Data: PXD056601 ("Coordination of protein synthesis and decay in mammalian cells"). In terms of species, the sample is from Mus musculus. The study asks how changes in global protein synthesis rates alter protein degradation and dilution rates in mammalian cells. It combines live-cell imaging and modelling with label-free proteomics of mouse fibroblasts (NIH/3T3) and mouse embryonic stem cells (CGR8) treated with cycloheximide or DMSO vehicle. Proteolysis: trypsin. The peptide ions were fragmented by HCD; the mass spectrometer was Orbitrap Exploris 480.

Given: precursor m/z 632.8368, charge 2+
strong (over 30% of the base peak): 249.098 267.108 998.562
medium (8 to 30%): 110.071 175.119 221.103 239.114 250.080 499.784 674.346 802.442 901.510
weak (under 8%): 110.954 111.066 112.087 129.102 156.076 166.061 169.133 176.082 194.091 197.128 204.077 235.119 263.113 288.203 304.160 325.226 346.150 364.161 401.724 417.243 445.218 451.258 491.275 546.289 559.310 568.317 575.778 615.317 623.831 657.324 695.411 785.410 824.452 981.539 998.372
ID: EHPVKQELER (confidence 99%)
Molecular formula: C54H89N17O18
Calculated monoisotopic mass: 1263.6571 Da
Backbone bonds with an ion: 9 of 9
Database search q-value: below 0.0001
Protein: Nuclear nucleic acid-binding protein C1D (C1d, O35473)
Protein's organism: Mus musculus
Measured neutral mass: 1263.659 Da
Order not shown by the fragments: none
Interpreted peaks:
ion	m/z
y8	998.562
b2	267.108
b2-H2O	249.098
y8^2	499.784
y6	802.442
y5	674.346
y1	175.119
H immonium	110.071
y7	901.510
a2	239.114
precursor-H2O^2	623.831
PV-CO internal	169.133
y8-NH3	981.539
y9-H2O^2	559.310
y3	417.243
y6^2	401.724
y9^2	568.317
y4	546.289
PV internal	197.128
b3	364.161
PVK internal	325.226
y7^2	451.258
PVKQEL internal	695.411
R-NH3 immonium	112.087
HP internal	235.119
y8-NH3^2	491.275
b3-H2O	346.150
y6-NH3	785.410
b4-H2O	445.218
y5-NH3	657.324
y2	304.160